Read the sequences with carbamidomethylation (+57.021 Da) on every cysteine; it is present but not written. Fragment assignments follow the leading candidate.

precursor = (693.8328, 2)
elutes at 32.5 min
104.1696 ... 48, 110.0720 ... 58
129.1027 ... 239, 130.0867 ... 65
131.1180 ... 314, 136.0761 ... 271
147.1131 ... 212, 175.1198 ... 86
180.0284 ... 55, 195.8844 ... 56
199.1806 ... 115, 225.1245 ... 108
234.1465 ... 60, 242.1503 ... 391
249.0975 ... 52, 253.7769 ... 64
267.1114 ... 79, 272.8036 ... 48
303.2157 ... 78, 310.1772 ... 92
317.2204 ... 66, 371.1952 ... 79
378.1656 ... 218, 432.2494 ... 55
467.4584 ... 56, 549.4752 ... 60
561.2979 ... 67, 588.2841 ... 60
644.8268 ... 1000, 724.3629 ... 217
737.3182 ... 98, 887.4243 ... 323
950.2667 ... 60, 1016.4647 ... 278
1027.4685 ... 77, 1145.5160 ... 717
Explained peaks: y(8) 1145.5160 | b(2) 242.1503 | y(6) 887.4243 | y(7) 1016.4647 | Imm-Y 136.0761 | y(5) 724.3629 | b(2)-NH3 225.1245 | y(1) 175.1198 | b(3) 371.1952 | y(2) 303.2157 | y(4) 561.2979 | y(3) 432.2494
First choice: LQEEYYEEKR - 0.99
Modified residues: none
Chemical formula: C61H91N15O22
Share of listed intensity explained: 45%
Protein match: B-cell CLL/lymphoma 9-like protein (BCL9L, Q86UU0)
Location: 523-532
Residues the ladder does not order: L1-Q2

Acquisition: Organism of origin: Homo sapiens. Sample details: strain: HMEC; material: cell line. Proteins were proteolysed with trypsin. Tandem mass spectra were obtained by HCD.